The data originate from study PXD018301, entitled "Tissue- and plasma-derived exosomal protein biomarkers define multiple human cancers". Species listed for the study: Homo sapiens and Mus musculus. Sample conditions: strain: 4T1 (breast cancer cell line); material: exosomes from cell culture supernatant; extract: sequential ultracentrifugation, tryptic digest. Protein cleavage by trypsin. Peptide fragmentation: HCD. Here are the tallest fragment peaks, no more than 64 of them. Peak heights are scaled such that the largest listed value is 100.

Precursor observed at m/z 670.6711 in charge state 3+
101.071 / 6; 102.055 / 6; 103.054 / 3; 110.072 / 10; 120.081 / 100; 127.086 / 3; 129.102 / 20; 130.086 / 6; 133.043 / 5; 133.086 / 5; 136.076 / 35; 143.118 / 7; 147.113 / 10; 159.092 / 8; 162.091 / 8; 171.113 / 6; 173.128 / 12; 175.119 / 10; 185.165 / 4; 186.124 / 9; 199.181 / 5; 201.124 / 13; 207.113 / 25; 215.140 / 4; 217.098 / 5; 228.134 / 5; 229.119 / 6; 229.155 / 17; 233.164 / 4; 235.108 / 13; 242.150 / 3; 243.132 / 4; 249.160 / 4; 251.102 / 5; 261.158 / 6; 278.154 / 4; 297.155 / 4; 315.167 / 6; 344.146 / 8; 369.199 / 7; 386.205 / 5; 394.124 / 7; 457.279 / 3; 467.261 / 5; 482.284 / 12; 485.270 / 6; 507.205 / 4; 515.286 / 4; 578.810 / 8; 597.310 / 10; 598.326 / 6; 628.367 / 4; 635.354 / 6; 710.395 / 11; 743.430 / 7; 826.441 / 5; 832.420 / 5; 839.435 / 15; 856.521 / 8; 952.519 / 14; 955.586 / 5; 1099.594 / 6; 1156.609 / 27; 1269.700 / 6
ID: FSLDDYLGFLELDLH[Carbamidomethyl]R
Match confidence: probable, 90%
Other candidates: nothing close
Modifications: carbamidomethylation on H15 | Molecular formula: C93H136N22O28 | Precursor error: +1.0 ppm | Matched intensity: 67% | Backbone bonds with an ion: 11 of 15 | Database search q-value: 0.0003 | From protein: Myoferlin (Myof, Q69ZN7) | Species: Mus musculus | Precursor neutral mass: 2008.991 Da
Assignments: 102.06 (Imm-E) | 110.07 (Imm-H) | 120.08 (Imm-F) | 136.08 (Imm-Y) | 143.12 (internal LG-CO) | 171.11 (internal LG) | 173.13 (internal SL-CO) | 175.12 (y1) | 201.12 (internal SL) | 207.11 (a2) | 215.14 (internal LE-CO) | 217.10 (b2-H2O) | 229.12 (internal LD) | 233.16 (internal FL-CO) | 235.11 (b2) | 243.13 (internal LE) | 261.16 (internal FL) | 344.15 (internal LDD) | 369.20 (y2) | 394.12 (internal DDY) | 482.28 (y3) | 507.21 (internal LDDY) | 578.81 (y9(2+)) | 597.31 (y4) | 635.35 (y10(2+)) | 710.40 (y5) | 839.44 (y6) | 952.52 (y7) | 1099.59 (y8) | 1156.61 (y9) | 1269.70 (y10)